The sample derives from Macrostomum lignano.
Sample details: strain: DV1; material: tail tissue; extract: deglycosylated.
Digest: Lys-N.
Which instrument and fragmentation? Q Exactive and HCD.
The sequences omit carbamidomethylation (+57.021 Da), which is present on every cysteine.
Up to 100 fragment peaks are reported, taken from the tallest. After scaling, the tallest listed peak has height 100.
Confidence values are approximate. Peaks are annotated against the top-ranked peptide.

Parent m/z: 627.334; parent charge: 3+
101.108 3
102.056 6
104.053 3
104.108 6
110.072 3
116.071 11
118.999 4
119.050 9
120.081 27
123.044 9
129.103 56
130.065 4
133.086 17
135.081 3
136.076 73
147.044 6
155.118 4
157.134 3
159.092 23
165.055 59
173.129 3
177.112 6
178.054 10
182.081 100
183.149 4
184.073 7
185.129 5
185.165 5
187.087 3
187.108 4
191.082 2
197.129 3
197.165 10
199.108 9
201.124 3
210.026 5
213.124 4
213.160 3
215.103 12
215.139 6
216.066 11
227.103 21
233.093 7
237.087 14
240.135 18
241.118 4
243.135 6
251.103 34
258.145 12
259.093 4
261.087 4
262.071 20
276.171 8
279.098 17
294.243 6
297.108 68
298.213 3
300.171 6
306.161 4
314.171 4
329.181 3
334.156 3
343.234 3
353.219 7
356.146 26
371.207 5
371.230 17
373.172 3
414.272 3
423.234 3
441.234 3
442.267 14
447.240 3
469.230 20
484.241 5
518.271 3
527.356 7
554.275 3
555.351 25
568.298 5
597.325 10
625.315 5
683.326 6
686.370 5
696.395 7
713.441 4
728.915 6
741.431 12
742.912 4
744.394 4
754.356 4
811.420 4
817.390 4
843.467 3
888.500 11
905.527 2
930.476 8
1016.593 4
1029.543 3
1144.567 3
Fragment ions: y1 +Y at 182.081; y2 +D at 297.108; b2 +KE at 258.145; b3 +I at 371.230; b4 +A at 442.267; b5 +L at 555.351; b6 +W at 741.431; b7 +F at 888.500; b8 +K at 1016.593; b11++ +PEE at 686.370; b12++ +L at 742.912; y2-H2O at 279.098; b2-H2O at 240.135; b2-NH3 at 241.118; b3-H2O at 353.219; b3-H2O++ at 177.112; b4-NH3++ at 213.124; a1 at 101.108; a3 at 343.234; a4 at 414.272; a5 at 527.356; int. IA-CO at 157.134; int. IA at 185.129; int. LV-CO at 185.165; int. VD-CO at 187.108; int. PE-CO at 199.108; int. LV at 213.160; int. VD at 215.103; int. EI-CO at 215.139; int. PE at 227.103; int. EI at 243.135; int. EE at 259.093; int. FK at 276.171; int. IAL at 298.213; int. LW at 300.171; int. WF-CO at 306.161; int. EIA at 314.171; int. WF at 334.156; int. PEE at 356.146; int. ALW at 371.207; int. LWF at 447.240; int. PEEL at 469.230; int. KPEE at 484.241; int. PEELV at 568.298; int. PEELVD at 683.326; imm E at 102.056; imm F at 120.081; imm Y at 136.076; imm W at 159.092
Assignment: KEIALWFKPEELVDY (confidence 99%)
Modified residues: none; Intensity explained: 60%; Stretches of unproven order: K1-E2, P9-E11